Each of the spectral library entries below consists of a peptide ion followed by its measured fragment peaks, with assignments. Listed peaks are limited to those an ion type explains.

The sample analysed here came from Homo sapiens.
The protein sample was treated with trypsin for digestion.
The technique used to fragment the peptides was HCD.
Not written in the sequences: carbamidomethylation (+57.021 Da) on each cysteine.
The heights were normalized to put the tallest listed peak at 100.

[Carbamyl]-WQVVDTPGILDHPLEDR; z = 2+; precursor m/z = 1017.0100
-----
    1261.651,100 y11
    766.379,81 y6
    358.148,79 b2
    457.217,65 b3
    442.227,50 QVVD internal
    629.319,46 y5
    175.118,45 y1
    1477.714,42 y13
    851.403,38 b7-H2O
    1164.575,36 y10
    1362.687,30 y12
    994.490,29 y8
    682.351,26 y12(2+)+i
    1039.515,24 b9
    228.133,23 QV internal
    1576.781,23 y14
    681.849,20 y12(2+)
-----
Chance of being right: 90%